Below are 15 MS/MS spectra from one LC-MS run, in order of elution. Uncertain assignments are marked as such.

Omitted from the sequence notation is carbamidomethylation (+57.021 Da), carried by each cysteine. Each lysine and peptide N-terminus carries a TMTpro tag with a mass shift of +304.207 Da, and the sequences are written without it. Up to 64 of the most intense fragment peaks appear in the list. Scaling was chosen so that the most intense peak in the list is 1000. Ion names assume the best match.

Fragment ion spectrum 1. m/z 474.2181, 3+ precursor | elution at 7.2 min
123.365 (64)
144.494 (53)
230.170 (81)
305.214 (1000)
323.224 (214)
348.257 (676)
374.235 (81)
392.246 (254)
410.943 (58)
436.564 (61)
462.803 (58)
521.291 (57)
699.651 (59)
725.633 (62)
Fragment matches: -
Likeliest peptide: no reliable match

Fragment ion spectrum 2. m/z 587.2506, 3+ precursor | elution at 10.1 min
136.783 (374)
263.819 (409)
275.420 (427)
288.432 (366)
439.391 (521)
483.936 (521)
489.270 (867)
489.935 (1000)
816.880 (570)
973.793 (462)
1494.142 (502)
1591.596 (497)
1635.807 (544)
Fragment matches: -
Likeliest peptide: no confident match

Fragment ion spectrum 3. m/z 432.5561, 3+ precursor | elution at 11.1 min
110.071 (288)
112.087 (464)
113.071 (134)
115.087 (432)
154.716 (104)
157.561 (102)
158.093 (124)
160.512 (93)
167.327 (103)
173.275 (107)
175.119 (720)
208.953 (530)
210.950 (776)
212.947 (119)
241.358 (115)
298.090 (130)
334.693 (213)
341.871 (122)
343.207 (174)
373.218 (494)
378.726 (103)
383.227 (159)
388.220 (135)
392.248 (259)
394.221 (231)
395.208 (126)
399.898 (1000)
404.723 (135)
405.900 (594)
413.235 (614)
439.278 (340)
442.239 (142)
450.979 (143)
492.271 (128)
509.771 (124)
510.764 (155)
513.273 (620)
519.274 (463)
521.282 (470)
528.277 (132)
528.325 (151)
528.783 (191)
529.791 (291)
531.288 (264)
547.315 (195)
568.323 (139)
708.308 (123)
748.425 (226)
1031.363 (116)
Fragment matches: -
Likeliest peptide: unknown

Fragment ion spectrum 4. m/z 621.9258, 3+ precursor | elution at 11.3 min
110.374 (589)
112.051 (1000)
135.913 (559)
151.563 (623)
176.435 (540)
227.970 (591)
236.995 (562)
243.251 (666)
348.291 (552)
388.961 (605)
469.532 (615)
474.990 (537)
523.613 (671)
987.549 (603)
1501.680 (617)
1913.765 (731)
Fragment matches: -
Likeliest peptide: unknown

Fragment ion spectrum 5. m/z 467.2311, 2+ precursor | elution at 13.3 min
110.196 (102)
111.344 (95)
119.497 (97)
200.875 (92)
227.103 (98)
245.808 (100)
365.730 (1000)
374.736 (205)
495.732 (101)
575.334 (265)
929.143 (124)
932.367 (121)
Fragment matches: -
Likeliest peptide: no reliable match

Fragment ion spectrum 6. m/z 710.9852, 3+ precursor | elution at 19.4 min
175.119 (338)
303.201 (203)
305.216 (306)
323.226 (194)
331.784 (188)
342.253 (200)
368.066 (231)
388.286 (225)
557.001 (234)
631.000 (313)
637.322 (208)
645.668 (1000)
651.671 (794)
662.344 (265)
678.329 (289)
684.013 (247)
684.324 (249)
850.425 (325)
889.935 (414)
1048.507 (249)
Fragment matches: -
Likeliest peptide: unknown

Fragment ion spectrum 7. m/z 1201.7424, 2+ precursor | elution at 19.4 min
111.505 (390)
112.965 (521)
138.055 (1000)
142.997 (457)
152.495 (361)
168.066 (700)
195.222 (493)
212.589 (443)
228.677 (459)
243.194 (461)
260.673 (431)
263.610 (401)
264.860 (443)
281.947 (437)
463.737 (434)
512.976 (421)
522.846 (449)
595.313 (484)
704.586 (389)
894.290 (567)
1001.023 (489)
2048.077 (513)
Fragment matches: -
Likeliest peptide: unidentified

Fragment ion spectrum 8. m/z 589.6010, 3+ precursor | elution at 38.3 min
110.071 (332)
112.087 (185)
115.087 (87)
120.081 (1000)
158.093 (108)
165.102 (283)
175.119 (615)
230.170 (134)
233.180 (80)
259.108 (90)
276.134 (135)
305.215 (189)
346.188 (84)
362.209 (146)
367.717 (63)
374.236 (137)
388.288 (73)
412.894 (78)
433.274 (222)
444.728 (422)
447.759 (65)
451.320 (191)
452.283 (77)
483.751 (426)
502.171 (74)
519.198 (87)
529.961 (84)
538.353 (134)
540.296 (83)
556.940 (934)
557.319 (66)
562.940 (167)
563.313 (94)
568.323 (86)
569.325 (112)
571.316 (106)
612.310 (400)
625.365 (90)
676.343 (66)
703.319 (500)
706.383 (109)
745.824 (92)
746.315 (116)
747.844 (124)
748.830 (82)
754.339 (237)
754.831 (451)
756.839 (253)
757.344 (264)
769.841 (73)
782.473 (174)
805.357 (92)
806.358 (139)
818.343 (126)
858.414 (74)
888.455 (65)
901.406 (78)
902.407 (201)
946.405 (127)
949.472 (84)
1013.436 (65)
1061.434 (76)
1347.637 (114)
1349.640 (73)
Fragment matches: y1+ (175.12); b1+ (452.28); b3++ (362.21); b5++ (483.75); b6++ (540.30); y1-NH3+ (158.09); y4-H3PO4+ (519.20); y6-H3PO4+ (703.32); y7-H3PO4+ (818.34); y8-H3PO4+ (946.41); y9-H3PO4+ (1061.43); b3-NH3+ (706.38); b5-NH3+ (949.47); precursor-H3PO4+++ (556.94); immonium R-NH3 (112.09); immonium F (120.08); intact tag (305.22)
Likeliest peptide: FRDQDLAS[+79.9663]CDR (confidence 98%)

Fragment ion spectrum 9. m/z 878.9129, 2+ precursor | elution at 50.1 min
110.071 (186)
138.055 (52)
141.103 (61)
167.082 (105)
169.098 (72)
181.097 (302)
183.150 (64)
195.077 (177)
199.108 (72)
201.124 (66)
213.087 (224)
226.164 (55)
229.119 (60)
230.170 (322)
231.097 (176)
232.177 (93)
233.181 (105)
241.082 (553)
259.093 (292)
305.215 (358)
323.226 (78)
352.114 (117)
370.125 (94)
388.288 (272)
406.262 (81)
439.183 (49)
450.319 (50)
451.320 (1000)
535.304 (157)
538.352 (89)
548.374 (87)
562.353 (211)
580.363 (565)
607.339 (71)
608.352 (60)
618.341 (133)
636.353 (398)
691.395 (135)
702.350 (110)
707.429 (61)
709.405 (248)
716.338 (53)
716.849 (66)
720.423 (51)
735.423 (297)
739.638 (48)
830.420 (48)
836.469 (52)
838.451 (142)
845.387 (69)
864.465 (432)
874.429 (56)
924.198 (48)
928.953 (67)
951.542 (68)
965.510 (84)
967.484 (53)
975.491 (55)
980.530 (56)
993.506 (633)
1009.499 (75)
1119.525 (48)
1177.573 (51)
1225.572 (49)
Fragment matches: y1+ (451.32); y2+ (580.36); y2-H2O+ (562.35); b4-H3PO4+ (836.47); intact tag (305.22)
Likeliest peptide: T[+79.9663]REYY[+79.9663]EK (confidence 35%); else TREY[+79.9663]Y[+79.9663]EK (confidence 35%); else T[+79.9663]REY[+79.9663]YEK (confidence 5%); else TERY[+79.9663]Y[+79.9663]EK (confidence 5%); else other (confidence 20%)

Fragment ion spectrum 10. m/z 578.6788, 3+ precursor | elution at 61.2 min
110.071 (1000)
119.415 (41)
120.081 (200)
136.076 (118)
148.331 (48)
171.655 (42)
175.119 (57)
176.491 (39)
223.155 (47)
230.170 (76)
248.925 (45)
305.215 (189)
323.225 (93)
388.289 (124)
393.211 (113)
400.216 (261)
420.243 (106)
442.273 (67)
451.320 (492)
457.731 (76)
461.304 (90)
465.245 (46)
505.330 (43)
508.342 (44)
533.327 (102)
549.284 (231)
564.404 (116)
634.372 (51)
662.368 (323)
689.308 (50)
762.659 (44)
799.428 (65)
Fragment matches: -
Likeliest peptide: none found

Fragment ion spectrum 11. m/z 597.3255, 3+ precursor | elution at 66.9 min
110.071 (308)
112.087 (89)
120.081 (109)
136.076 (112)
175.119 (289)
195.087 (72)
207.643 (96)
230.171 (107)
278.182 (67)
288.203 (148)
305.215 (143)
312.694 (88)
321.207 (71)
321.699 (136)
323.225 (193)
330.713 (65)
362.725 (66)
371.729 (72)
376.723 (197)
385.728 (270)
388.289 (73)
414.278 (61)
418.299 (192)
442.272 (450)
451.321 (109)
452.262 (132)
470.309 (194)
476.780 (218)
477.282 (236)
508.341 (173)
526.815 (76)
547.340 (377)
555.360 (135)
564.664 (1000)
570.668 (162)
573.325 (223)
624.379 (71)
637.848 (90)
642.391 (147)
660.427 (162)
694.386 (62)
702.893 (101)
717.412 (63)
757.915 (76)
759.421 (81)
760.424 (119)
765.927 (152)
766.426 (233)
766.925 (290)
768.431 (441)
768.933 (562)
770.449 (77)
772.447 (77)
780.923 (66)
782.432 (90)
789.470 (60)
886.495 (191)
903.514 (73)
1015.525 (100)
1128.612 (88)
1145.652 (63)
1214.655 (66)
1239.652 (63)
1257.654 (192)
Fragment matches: y1+ (175.12); y2+ (288.20); b1+ (418.30); b2+ (547.34); b3+ (660.43); b4+ (789.47); b5+ (903.51); y4-H3PO4+ (470.31); y7-H3PO4++ (452.26); y9-H3PO4+ (1145.65); y9-H3PO4++ (573.33); y10-H3PO4++ (637.85); b9-H3PO4++ (702.89); precursor-H3PO4+++ (564.66); immonium R-NH3 (112.09); immonium Y (136.08); intact tag (305.22)
Likeliest peptide: IELENYRLS[+79.9663]LR (confidence 95%)

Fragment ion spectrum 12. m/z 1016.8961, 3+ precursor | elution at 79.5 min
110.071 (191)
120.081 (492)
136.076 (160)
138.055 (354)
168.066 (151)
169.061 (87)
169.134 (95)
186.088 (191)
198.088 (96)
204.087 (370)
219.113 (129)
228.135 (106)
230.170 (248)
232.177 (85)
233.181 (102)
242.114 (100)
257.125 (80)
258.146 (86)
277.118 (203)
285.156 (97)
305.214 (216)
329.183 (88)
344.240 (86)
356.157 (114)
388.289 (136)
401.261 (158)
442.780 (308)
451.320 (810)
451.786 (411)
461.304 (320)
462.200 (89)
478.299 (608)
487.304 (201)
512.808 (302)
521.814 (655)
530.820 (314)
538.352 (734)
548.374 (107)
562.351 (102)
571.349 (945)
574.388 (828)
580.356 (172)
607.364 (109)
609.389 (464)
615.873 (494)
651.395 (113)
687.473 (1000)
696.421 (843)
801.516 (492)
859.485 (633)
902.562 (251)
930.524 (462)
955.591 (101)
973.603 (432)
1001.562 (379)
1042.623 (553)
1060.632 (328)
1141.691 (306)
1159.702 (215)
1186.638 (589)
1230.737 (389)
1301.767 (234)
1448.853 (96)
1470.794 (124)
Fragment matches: -
Likeliest peptide: no confident match

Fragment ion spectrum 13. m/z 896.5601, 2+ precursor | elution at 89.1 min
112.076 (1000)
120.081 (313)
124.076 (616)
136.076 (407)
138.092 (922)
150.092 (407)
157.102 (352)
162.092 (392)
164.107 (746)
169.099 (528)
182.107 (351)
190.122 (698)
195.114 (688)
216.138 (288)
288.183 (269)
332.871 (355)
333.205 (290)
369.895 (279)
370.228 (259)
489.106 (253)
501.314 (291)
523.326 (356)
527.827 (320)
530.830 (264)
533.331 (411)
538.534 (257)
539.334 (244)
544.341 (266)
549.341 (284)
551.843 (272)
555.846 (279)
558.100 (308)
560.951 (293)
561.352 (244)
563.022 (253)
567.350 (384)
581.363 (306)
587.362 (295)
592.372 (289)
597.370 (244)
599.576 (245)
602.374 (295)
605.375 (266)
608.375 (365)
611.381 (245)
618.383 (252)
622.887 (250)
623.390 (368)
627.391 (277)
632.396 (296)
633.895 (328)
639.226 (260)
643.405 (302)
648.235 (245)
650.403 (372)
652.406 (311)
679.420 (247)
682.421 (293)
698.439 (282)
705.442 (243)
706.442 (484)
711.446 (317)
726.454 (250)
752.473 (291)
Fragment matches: -
Likeliest peptide: no confident match

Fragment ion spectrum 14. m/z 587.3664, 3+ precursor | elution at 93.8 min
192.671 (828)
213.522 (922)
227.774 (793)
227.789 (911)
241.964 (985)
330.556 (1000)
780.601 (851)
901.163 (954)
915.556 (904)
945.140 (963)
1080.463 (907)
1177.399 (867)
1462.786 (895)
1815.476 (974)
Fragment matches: -
Likeliest peptide: none found

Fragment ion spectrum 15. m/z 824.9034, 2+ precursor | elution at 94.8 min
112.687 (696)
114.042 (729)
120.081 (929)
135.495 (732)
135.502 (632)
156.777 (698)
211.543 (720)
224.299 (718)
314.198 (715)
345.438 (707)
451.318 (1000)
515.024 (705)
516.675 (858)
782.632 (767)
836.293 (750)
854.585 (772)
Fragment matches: -
Likeliest peptide: unassigned

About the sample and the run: The sample analysed here came from Homo sapiens. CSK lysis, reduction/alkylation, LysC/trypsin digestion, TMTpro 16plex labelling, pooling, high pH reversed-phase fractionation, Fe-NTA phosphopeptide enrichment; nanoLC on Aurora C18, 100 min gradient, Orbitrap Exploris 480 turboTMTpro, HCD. Experimental condition: strain: HEC-50B; material: cells; time: 12 days culture; extract: phosphopeptides (Fe-NTA enrichment); mixed conditions: wild type and MAPK14 knockout, 2D monolayer and 3D spheroid; fraction: 2. The digest was prepared with trypsin. Fragmentation was carried out by HCD, with Orbitrap Exploris 480 as the instrument.